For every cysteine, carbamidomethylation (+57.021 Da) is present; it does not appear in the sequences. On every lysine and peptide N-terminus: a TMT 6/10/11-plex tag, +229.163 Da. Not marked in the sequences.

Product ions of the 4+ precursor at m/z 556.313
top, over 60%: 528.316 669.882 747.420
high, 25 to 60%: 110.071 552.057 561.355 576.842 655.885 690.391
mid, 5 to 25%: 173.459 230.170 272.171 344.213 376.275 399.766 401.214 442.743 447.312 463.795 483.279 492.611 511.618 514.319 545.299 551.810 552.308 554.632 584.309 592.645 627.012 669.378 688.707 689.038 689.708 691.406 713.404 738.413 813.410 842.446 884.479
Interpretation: NPKQEPWHGENAK, firm, 99%
Chemical formula: C91[13C]12H159N24[15N]3O27; Share of listed intensity explained: 70%; Backbone bonds with an ion: 11 of 12; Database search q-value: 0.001; Protein's organism: Homo sapiens; Cleavage: one end was not made by the enzyme
Explained peaks: 110.071: imm H, 230.170: intact tag, 344.213: b1, 376.275: y1, 399.766: b3++, 442.743: y6++, 447.312: y2, 463.795: b4++, 492.611: b8+++, 511.618: b9+++, 528.316: b5++, 551.810: precursor-H2O++++, 552.057: precursor-NH3++++, 552.308: precursor-NH3++++ isotope, 554.632: b10+++, 561.355: y3, 576.842: b6++, 584.309: y8++, 592.645: b11+++, 627.012: y12+++, 669.882: b7++, 738.413: b8++, 747.420: y5, 884.479: y6

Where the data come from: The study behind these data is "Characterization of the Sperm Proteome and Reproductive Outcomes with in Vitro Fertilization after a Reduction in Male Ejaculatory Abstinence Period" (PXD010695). The sample was taken from Homo sapiens. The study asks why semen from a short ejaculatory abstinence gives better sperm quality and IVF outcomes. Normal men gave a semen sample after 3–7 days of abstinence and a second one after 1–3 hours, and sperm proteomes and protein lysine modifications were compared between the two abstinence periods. The sample: material: sperm from semen; clinical group: normal. The digesting enzyme was trypsin. Instrument: Orbitrap Fusion (fragmentation by HCD).